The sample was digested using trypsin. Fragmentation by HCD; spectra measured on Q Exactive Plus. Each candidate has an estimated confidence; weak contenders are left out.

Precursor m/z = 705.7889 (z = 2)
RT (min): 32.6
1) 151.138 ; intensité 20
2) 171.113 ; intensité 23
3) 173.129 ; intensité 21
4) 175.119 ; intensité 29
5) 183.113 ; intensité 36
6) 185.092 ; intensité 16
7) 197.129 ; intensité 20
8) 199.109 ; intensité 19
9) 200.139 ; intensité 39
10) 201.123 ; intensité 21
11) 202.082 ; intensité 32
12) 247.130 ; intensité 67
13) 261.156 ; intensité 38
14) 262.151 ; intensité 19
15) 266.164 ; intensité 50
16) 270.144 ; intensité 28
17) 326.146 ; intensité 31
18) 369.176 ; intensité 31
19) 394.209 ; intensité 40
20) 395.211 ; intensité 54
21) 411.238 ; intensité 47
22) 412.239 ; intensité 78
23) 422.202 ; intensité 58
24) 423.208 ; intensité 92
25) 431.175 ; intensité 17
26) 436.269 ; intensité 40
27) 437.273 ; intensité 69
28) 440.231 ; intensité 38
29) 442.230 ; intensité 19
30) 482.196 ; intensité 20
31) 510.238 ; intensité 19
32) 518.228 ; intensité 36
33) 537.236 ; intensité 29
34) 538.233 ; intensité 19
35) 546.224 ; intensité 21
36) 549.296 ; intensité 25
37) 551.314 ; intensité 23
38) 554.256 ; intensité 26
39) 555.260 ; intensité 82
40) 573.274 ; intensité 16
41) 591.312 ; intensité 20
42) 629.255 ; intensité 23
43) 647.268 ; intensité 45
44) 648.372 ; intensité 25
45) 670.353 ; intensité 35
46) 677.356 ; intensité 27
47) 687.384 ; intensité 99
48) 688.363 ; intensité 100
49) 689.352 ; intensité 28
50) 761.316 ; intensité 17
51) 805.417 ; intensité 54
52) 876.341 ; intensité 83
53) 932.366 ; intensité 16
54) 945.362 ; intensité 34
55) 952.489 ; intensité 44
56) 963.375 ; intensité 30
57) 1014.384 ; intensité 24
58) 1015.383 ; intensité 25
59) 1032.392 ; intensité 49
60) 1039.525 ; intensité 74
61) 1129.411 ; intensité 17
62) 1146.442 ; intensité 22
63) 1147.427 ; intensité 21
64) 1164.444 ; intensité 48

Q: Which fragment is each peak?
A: y2 247.13, b2 199.11, b5 518.23, b6 647.27, b7 761.32, b8 876.34, b9 963.38, b11 1164.44, y4-NH3 431.18, b4-H2O 369.18, b6-H2O 629.26, b9-H2O 945.36, b10-H2O 1032.39, b11-H2O 1146.44, b11-NH3 1147.43, a2 171.11, internal-PSTME 546.22

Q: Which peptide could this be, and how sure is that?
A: TPSTMENDSSNLD (strong, 95%)